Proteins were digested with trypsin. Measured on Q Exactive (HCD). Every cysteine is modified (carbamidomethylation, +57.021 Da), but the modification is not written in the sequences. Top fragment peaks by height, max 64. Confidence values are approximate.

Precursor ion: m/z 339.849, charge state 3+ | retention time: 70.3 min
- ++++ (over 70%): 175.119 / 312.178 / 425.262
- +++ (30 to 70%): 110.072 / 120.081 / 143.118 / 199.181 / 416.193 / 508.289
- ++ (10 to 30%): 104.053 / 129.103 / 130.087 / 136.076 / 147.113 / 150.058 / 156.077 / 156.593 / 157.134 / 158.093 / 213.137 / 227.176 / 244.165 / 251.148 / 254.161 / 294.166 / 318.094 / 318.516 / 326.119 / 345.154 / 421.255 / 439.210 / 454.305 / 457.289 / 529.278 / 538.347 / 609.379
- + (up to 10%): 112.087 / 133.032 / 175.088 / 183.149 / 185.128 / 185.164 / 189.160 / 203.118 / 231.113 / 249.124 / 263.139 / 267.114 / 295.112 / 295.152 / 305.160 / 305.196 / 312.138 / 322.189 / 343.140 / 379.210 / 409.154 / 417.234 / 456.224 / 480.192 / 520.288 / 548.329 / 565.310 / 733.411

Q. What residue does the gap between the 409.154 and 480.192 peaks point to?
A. A gap of 71.038 fits alanine (A), residue mass 71.037.

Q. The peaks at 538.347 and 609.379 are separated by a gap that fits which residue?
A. Observed 71.032, residue mass 71.037, matched to alanine (A).

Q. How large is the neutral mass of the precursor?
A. From (m/z − 1.00728) × 3 we get 1016.525 Da.

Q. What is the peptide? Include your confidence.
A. M(ox)FNALIHR
Estimated probability: 99%
Not ruled out: none

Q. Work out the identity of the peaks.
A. 104.053 imm M, 110.072 imm H, 112.087 imm R-NH3, 120.081 imm F, 156.593 y2++, 157.134 int(AL-CO), 158.093 y1-NH3, 175.119 y1, 185.128 int(AL), 199.181 int(LI-CO), 213.137 y3++, 227.176 int(LI), 231.113 b2-CH4SO, 267.114 a2, 294.166 y2-H2O, 295.112 b2, 295.152 y2-NH3, 305.196 y5++, 312.178 y2, 318.516 precursor-CH4SO+++, 345.154 b3-CH4SO, 409.154 b3, 416.193 b4-CH4SO, 425.262 y3, 480.192 b4, 529.278 b5-CH4SO, 538.347 y4, 609.379 y5